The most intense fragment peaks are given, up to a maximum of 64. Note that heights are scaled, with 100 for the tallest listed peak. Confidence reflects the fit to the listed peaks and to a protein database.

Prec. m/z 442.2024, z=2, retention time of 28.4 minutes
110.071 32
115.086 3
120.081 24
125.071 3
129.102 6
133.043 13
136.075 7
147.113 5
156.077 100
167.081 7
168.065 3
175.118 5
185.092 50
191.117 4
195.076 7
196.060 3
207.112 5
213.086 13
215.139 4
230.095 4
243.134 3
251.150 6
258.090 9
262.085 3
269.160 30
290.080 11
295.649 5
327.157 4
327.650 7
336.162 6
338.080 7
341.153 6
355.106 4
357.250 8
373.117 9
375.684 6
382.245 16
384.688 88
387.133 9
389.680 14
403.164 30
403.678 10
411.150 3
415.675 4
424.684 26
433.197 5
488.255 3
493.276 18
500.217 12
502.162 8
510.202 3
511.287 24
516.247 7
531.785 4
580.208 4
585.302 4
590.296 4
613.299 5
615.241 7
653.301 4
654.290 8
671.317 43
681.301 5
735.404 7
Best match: DPC[Carbamidomethyl]ELLH
Estimated confidence: firm
Next best: n/a
Formula: C37H58N10O13S | Theoretical neutral mass: 882.3906 Da | Precursor error: -0.3 ppm | Bonds covered: 6 of 6 | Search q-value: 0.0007 | Termini: one end was not made by the enzyme | Order not fixed by the main ion series: none
Annotation:
110.071 32 immonium H
115.086 3 unassigned
120.081 24 unassigned
125.071 3 unassigned
129.102 6 unassigned
133.043 13 immonium C(cam)
136.075 7 unassigned
147.113 5 unassigned
156.077 100 y1
167.081 7 unassigned
168.065 3 unassigned
175.118 5 unassigned
185.092 50 a2
191.117 4 unassigned
195.076 7 b2-H2O
196.060 3 unassigned
207.112 5 unassigned
213.086 13 b2
215.139 4 internal EL-CO
230.095 4 internal PC[Carbamidomethyl]-CO
243.134 3 internal EL
251.150 6 y2-H2O
258.090 9 internal PC[Carbamidomethyl]
262.085 3 internal C[Carbamidomethyl]E-CO
269.160 30 y2
290.080 11 internal C[Carbamidomethyl]E
295.649 5 unassigned
327.157 4 y5-H2O++
327.650 7 unassigned
336.162 6 y5++
338.080 7 unassigned
341.153 6 unassigned
355.106 4 b3-H2O
357.250 8 unassigned
373.117 9 b3
375.684 6 y6-H2O++
382.245 16 y3
384.688 88 y6++
387.133 9 internal PC[Carbamidomethyl]E
389.680 14 unassigned
403.164 30 internal C[Carbamidomethyl]EL
403.678 10 unassigned
411.150 3 unassigned
415.675 4 unassigned
424.684 26 unassigned
433.197 5 parent-H2O++
488.255 3 unassigned
493.276 18 y4-H2O
500.217 12 internal PC[Carbamidomethyl]EL
502.162 8 b4
510.202 3 unassigned
511.287 24 y4
516.247 7 internal C[Carbamidomethyl]ELL
531.785 4 unassigned
580.208 4 unassigned
585.302 4 unassigned
590.296 4 unassigned
613.299 5 internal PC[Carbamidomethyl]ELL
615.241 7 b5
653.301 4 y5-H2O
654.290 8 unassigned
671.317 43 y5
681.301 5 unassigned
735.404 7 unassigned

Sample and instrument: Recorded for this sample: run type: standard; material: synthetic tryptic peptide pool. These are HCD spectra acquired on Orbitrap Fusion ETD. The peptides are synthetic standards.